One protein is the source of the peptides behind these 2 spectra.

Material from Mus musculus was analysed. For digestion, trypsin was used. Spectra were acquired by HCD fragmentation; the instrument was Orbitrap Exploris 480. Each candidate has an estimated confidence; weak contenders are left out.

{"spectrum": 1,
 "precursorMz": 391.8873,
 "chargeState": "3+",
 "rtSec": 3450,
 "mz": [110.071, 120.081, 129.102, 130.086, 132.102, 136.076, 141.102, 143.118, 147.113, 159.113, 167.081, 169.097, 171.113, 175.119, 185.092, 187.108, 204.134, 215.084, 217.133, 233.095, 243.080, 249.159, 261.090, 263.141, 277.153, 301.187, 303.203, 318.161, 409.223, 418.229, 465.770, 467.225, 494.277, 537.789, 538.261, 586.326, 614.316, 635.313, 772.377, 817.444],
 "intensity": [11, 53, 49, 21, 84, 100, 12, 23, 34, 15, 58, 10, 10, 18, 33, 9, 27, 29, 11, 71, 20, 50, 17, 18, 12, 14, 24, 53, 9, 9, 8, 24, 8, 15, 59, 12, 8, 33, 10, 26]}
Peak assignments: y1-H2O (129.102), y1-NH3 (130.086), y1 (147.113), a2 (159.113), b2-H2O (169.097), b2 (187.108), y2 (204.134), y3 (303.203), y8++ (409.223), y4 (418.229), y9++ (465.770), y10++ (494.277), y11++ (537.789), y8 (817.444)
Candidate peptides:
1. VSGLGDKVDVGK | confident, 99%

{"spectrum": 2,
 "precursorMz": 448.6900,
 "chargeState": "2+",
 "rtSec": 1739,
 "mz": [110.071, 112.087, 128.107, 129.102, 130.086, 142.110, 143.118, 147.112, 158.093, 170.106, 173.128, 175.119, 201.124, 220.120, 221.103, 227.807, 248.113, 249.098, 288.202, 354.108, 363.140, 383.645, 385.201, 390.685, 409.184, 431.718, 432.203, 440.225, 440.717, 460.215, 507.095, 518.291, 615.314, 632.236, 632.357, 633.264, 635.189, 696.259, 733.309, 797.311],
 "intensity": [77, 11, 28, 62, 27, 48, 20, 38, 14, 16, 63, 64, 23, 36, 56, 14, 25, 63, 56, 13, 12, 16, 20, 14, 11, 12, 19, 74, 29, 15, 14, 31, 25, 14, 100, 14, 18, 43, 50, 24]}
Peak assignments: immonium R-NH3 (112.087), y1-NH3 (158.093), a2 (173.128), y1 (175.119), b2 (201.124), y3 (409.184), y4-CH4SO (460.215), y6 (696.259), y7-CH4SO (733.309), y7 (797.311)
Candidate peptides:
1. VTGDDSM(ox)R | confident, 99%

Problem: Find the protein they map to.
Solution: Filamin-A (Flna, Q8BTM8).